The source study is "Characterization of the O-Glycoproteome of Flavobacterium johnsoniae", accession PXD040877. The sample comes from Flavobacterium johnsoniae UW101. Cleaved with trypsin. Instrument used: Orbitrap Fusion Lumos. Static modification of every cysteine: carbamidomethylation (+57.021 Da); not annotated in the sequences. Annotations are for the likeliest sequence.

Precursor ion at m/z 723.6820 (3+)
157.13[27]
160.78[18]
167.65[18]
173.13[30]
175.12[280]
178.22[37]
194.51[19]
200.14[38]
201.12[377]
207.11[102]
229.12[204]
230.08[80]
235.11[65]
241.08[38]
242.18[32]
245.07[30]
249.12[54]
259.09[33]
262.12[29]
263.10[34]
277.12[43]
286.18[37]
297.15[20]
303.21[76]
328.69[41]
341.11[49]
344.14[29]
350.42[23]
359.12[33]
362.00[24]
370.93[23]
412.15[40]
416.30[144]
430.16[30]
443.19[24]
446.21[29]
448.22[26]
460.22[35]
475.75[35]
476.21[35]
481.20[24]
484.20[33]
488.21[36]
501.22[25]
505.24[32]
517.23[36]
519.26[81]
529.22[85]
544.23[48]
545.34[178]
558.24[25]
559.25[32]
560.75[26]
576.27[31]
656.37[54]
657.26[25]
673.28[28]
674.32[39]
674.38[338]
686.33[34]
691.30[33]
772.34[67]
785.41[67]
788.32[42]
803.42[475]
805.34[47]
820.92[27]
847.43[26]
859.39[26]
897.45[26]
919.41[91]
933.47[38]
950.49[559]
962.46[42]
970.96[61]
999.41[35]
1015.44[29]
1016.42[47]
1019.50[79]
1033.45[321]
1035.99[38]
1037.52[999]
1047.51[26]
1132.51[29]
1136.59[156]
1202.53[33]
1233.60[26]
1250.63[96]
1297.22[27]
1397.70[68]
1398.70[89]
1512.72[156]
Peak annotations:
175.12 → y1 +R
303.21 → y2 +K
416.30 → y3 +L
545.34 → y4 +E
674.38 → y5 +E
803.42 → y6 +E
950.49 → y7 +F
475.75 → y7(2+)
1037.52 → y8 +S
519.26 → y8(2+)
1136.59 → y9 +V
1250.63 → y10 +N
1397.70 → y11 +F
1512.72 → y12 +D
820.92 → y13(2+) +K
970.96 → y16(2+) +DNA
229.12 → b2 +VE
344.14 → b3 +D
529.22 → b5 +NA
772.34 → b7 +KD
919.41 → b8 +F
1033.45 → b9 +N
517.23 → b9(2+)
1132.51 → b10 +V
286.18 → y2-NH3
200.14 → y3-NH3(2+)
656.37 → y5-H2O
328.69 → y5-H2O(2+)
785.41 → y6-H2O
933.47 → y7-NH3
1019.50 → y8-H2O
1233.60 → y10-NH3
962.46 → y16-NH3(2+)
1015.44 → b9-H2O
1016.42 → b9-NH3
1202.53 → b11-NH3
201.12 → a2
207.11 → int(SF-CO)
230.08 → int(DN)
235.11 → int(SF)
241.08 → int(EE-H2O)
242.18 → int(LK)
245.07 → int(ED)
249.12 → int(FE-CO)
259.09 → int(EE)
262.12 → int(FN)
263.10 → int(DF)
277.12 → int(FE)
341.11 → int(EDN-H2O)
359.12 → int(EDN)
430.16 → int(EDNA)
448.22 → int(FNVS)
476.21 → int(DFNV)
505.24 → int(KDFN)
1398.70 → y11 M+1
Peptide call: VEDNAKDFNVSFEEELKR
Confidence: 0.99
Lower-ranked matches: none in contention
Mods: none
Formula: C94H145N25O34
Calculated monoisotopic mass: 2168.0386 Da
Mass error: -6.6 ppm
Share of listed intensity explained: 85%
Backbone bonds with an ion: 15 of 17
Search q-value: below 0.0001
From protein: Endoribonuclease YbeY (ybeY, A5FL87)
Protein positions: 84-101
Protein's organism: Flavobacterium johnsoniae
Measured neutral mass: 2168.024 Da